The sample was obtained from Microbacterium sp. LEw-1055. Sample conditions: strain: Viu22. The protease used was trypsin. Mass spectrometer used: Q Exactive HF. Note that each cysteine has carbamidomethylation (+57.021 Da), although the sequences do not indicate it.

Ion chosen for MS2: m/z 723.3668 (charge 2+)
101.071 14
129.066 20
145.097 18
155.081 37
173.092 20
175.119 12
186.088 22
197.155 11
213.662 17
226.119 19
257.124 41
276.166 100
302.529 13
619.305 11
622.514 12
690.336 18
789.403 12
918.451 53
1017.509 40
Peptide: ATAGQVEVAIDDTR - almost certain, 99%
Formula: C59H100N18O24
Calculated mass: 1444.7158 Da
Mass error: +2.3 ppm
Intensity explained: 89%
Backbone bonds with an ion: 8 of 13
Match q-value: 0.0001
Peaks accounted for:
Q immonium: 101.071
int(AG): 129.066
a2: 145.097
b2-18: 155.081
b2: 173.092
y1: 175.119
int(GQ): 186.088
b3-18: 226.119
int(AGQ): 257.124
y2: 276.166
y5: 619.305
y6: 690.336
y7: 789.403
y8: 918.451
y9: 1017.509